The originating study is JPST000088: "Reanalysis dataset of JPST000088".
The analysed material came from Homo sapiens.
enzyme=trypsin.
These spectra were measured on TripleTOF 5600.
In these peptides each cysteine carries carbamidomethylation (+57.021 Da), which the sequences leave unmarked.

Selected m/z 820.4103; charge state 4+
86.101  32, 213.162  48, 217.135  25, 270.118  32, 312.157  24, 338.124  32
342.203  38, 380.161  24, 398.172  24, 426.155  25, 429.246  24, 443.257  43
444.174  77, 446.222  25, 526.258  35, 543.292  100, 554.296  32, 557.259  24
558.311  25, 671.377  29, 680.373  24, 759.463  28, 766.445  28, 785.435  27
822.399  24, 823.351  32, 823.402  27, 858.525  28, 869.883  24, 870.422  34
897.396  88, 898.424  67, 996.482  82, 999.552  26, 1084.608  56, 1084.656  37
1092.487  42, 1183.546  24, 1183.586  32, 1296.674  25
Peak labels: y5 at 543.292; y8 +GCH at 897.396; y9 +V at 996.482; b2 +VL at 213.162; b3 +E at 342.203; b6 +LDT at 671.377; y5-NH3 at 526.258; y7-NH3 at 823.351; b7-H2O at 766.445; internal LDTL at 443.257; internal PSSGD at 444.174; internal PSSGDI at 557.259
Candidate peptides:
1. VLELDTLVDNLSIDPSSGDIWVGCHPNGQK	about even, 60%
Neutral mass: 3277.612 Da